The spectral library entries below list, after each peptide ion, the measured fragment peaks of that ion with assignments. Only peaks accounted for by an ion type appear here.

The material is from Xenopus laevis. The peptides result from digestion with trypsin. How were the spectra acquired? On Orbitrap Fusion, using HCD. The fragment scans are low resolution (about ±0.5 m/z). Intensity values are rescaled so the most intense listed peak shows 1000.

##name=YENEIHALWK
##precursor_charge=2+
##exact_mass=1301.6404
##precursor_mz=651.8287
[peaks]
| 129.17 | 473 | "y1-H2O"
| 147.10 | 519 | "y1"
| 159.16 | 368 | "imm. W"
| 265.06 | 1000 | "a2"
| 293.21 | 544 | "b2"
| 333.23 | 378 | "y2"
| 407.15 | 163 | "b3"
| 429.17 | 159 | "b7(2+) or y3-NH3"
| 446.33 | 216 | "y3"
| 505.68 | 384 | "y8(2+)"
| 517.34 | 384 | "y4"
| 536.14 | 216 | "b4"
| 561.47 | 241 | "y9-H2O(2+)"
| 654.32 | 599 | "y5"
| 655.31 | 223 | "y5 isotope"
| 767.42 | 334 | "y6"
| 786.33 | 108 | "b6"
| 857.31 | 192 | "b7"
| 879.45 | 102 | "y7-NH3"
| 896.50 | 193 | "y7"
| 897.46 | 112 | "y7 isotope"
| 970.44 | 167 | "b8"
| 993.50 | 159 | "y8-NH3"
| 1010.54 | 455 | "y8"
| 1011.54 | 367 | "y8 isotope"
| 1122.50 | 69 | "y9-NH3"
| 1123.40 | 59 | "y9-NH3 isotope"
| 1139.57 | 207 | "y9"
//
Match probability: 99%